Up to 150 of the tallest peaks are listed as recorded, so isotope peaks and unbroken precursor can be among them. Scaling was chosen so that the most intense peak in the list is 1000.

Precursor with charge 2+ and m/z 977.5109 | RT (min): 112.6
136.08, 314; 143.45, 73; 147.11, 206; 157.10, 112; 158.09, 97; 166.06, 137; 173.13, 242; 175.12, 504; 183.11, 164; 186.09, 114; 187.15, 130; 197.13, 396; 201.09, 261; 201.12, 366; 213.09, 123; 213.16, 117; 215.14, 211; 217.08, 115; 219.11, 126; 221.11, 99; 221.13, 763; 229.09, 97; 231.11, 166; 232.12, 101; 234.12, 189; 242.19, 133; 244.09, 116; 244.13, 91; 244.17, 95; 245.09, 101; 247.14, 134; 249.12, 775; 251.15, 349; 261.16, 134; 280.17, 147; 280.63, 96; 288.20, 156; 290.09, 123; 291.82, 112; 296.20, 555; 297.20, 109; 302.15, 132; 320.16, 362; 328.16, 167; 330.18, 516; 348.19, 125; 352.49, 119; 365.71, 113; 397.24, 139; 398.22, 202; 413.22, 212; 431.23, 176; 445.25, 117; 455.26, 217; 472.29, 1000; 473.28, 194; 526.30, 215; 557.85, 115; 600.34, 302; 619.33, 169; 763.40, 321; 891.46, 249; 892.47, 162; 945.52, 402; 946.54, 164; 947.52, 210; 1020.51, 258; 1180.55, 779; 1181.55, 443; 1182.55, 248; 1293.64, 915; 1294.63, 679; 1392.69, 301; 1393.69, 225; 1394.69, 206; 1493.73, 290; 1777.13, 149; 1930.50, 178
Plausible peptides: {"LTVFTVLC(+57.02)EQYQPSLR": "99%"}
Molecular formula: C88H140N22O26S
Calculated mass: 1953.0030 Da
Share of listed intensity explained: 65%
Backbone bonds with an ion: 12 of 15
Protein match: Golgi to ER traffic protein 4 homolog (GET4, Q7L5D6)
Residues: 252-267
Organism: Homo sapiens
Measured neutral mass: 1953.007 Da
Interpreted peaks: 175.12 -> y1; 288.20 -> y2; 472.29 -> y4; 600.34 -> y5; 763.40 -> y6; 891.46 -> y7; 1020.51 -> y8; 1180.55 -> y9; 1293.64 -> y10; 1392.69 -> y11; 1493.73 -> y12; 215.14 -> b2; 158.09 -> y1-NH3; 455.26 -> y4-NH3; 197.13 -> b2-H2O; 296.20 -> b3-H2O; 187.15 -> a2; 173.13 -> TV-CO internal; 183.11 -> TV-H2O internal; 201.12 -> TV internal; 213.16 -> VL internal; 221.13 -> FT-CO internal; 231.11 -> FT-H2O internal; 247.14 -> VF internal; 249.12 -> FT internal; 330.18 -> TVF-H2O internal; 348.19 -> TVF internal; 136.08 -> Imm-Y; 297.20 -> b3-H2O M+1; 892.47 -> y7 M+1; 1181.55 -> y9 M+1; 1182.55 -> y9 M+2; 1294.63 -> y10 M+1; 1393.69 -> y11 M+1; 1394.69 -> y11 M+2

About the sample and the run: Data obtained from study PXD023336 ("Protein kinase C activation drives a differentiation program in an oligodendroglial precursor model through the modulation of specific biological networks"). Sample from Homo sapiens. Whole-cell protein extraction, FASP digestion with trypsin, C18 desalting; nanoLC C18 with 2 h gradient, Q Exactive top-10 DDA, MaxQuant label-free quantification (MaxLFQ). Conditions of this sample: strain: MO3.13 oligodendroglial cell line; material: cells; treatment: untreated control; medium: DMEM high glucose with 10% FBS. enzyme=trypsin. Tandem mass spectra were obtained on Q Exactive by means of HCD fragmentation.